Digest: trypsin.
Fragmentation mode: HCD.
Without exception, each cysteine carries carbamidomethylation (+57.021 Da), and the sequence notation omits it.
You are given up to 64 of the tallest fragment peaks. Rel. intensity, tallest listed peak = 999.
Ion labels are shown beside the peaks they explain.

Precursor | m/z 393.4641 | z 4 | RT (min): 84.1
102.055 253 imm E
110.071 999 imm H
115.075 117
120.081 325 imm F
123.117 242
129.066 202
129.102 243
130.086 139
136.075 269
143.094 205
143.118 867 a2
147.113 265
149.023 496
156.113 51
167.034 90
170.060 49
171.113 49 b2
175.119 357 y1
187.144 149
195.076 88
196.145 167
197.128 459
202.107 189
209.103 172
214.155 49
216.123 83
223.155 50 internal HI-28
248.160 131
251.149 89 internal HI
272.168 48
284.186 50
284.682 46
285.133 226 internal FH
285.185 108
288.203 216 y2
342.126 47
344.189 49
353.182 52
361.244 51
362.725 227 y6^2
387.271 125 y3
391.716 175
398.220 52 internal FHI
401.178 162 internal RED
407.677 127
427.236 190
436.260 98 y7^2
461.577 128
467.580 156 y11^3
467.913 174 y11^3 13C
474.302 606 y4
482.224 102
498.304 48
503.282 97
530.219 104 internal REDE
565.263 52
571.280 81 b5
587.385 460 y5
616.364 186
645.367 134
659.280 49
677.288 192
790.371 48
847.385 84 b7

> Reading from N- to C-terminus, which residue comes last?
Arginine (R)

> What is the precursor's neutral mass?
1569.827 Da, where the mass equals 4 times (m/z − 1.00728).

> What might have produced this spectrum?
GLREDEFHISVIR (very high, 99%)